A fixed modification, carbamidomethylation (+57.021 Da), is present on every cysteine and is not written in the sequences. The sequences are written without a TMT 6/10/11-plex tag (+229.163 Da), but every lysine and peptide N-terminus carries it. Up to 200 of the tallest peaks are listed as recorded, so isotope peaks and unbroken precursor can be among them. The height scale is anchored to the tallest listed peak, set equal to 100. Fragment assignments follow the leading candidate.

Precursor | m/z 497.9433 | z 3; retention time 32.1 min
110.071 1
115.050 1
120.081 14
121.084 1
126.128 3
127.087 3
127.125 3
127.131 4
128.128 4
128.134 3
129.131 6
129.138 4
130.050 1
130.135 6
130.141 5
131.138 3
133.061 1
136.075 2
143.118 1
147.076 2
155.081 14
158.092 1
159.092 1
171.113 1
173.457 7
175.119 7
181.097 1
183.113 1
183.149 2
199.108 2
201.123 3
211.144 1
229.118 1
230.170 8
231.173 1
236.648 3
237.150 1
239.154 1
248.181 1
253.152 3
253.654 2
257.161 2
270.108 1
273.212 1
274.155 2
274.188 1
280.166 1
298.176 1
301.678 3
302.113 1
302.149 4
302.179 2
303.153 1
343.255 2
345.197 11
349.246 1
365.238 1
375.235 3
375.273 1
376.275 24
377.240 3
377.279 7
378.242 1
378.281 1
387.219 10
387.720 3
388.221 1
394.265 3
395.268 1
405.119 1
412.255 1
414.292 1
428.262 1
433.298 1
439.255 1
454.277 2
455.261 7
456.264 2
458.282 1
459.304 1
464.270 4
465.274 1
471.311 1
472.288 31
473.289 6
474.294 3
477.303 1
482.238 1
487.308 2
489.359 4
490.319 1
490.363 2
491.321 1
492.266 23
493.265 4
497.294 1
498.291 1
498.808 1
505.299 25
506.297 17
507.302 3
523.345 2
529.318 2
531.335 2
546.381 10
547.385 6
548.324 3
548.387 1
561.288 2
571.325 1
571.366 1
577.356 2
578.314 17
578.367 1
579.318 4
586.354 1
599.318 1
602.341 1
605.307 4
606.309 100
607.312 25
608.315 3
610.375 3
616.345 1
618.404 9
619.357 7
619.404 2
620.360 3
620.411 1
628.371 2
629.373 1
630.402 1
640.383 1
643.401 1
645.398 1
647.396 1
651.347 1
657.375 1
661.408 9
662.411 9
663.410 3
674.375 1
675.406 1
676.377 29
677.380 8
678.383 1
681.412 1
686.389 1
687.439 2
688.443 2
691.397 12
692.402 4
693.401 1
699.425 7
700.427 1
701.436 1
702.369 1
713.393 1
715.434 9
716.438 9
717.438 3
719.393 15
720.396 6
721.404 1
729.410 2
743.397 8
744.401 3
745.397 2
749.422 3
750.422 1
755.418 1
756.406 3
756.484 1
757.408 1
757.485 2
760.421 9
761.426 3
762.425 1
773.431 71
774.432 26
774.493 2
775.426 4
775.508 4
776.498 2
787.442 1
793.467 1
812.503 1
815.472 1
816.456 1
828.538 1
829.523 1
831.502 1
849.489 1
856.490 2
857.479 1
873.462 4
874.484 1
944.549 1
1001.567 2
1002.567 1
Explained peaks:
175.119 → y1+
274.188 → y2+
375.235 → y3+
472.288 → y4+
236.648 → y4++
619.357 → y5+
676.377 → y6+
773.431 → y7+
387.219 → y7++
345.197 → b1+
492.266 → b2+
606.309 → b3+
719.393 → b4+
873.462 → b6+
158.092 → y1-NH3+
257.161 → y2-NH3+
454.277 → y4-H2O+
455.261 → y4-NH3+
755.418 → y7-H2O+
756.406 → y7-NH3+
702.369 → b4-NH3+
464.270 → a2+
578.314 → a3+
691.397 → a4+
127.087 → internal PG-CO
155.081 → internal PG
171.113 → internal PT-CO
181.097 → internal PT-H2O
183.113 → internal TV-H2O
183.149 → internal IP-CO
199.108 → internal PT
201.123 → internal TV
211.144 → internal IP
280.166 → internal PTV-H2O
298.176 → internal PTV
302.149 → internal PGF
599.318 → internal PGFPTV
120.081 → immonium F
230.170 → whole tag
126.128 → reporter ion
127.125 → reporter ion
127.131 → reporter ion
128.128 → reporter ion
128.134 → reporter ion
129.131 → reporter ion
129.138 → reporter ion
130.135 → reporter ion
130.141 → reporter ion
131.138 → reporter ion
121.084 → immonium F M+1
231.173 → whole tag M+1
237.150 → y4++ M+1
303.153 → internal PGF M+1
387.720 → y7++ M+1
388.221 → y7++ M+2
456.264 → y4-NH3+ M+1
465.274 → a2+ M+1
473.289 → y4+ M+1
474.294 → y4+ M+2
493.265 → b2+ M+1
579.318 → a3+ M+1
607.312 → b3+ M+1
608.315 → b3+ M+2
620.360 → y5+ M+1
677.380 → y6+ M+1
678.383 → y6+ M+2
692.402 → a4+ M+1
693.401 → a4+ M+2
720.396 → b4+ M+1
721.404 → b4+ M+2
757.408 → y7-NH3+ M+1
774.432 → y7+ M+1
Hits:
1. DFNIPGFPTVR - very high, 99%
Modifications: only the fixed ones
Chemical formula: C67[13C]4H107N16[15N]O18
Mass error: -0.3 ppm
Protein match: Sulfhydryl oxidase 1 (QSOX1, O00391)
Protein positions: 112-122
Observed mass: 1490.808 Da
Order not fixed by the main ion series: none
Probably co-isolated: IADLGLASFK (3+, m/z 498.31): y1+ 376.275, b2+ 414.292, y2+ 523.345, b3+ 529.318, y3+ 610.375, y4+ 681.412, b5+ 699.425, b6+ 812.503

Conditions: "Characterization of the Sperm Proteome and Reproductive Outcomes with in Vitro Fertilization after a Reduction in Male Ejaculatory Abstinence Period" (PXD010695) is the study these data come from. The analysed material came from Homo sapiens. Experimental condition: material: sperm from semen; clinical group: normal. Protease used: trypsin. Mass spectrometer: Orbitrap Fusion. Fragmentation method: HCD.